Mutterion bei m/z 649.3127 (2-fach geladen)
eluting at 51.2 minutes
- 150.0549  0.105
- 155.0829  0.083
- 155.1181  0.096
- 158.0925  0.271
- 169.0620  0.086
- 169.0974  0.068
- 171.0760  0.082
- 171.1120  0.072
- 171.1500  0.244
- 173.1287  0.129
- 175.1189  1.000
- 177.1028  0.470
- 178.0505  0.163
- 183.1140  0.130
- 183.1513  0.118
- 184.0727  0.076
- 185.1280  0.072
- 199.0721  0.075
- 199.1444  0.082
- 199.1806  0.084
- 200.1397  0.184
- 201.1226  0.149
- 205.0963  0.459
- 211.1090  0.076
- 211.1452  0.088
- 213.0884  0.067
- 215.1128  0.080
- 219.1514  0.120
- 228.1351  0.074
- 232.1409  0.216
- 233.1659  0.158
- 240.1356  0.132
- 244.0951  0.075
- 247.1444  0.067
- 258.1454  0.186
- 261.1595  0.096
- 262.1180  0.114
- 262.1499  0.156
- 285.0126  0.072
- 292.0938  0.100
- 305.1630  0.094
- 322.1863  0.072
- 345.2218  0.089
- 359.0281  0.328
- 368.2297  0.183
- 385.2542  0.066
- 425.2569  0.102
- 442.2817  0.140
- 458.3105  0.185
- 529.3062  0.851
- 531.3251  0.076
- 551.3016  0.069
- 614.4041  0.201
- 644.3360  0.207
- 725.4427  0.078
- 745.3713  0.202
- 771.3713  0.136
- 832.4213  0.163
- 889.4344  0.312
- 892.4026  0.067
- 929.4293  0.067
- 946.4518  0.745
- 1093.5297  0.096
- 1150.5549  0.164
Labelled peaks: 175.1189 is y1 | 385.2542 is y3 | 442.2817 is y4 | 529.3062 is y5 | 644.3360 is y6 | 745.3713 is y7 | 832.4213 is y8 | 889.4344 is y9 | 946.4518 is y10 | 1093.5297 is y11 | 1150.5549 is y12 | 205.0963 is b2 | 158.0925 is y1-NH3 | 368.2297 is y3-NH3 | 425.2569 is y4-NH3 | 929.4293 is y10-NH3 | 177.1028 is a2 | 155.0829 is int(GP) | 211.1452 is int(PI) | 262.1180 is int(GFG)
Interpretation: FGFGGSTDSGPIR - near certain, 99%
Mods: none
Precursor error: +0.8 ppm
Explained intensity: 53%
Species: Homo sapiens
Measured neutral mass: 1296.611 Da

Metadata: This sample is of Homo sapiens origin. The sample: material: chorionic villus. Protease for the digest: trypsin. Instrument for these spectra: Q Exactive.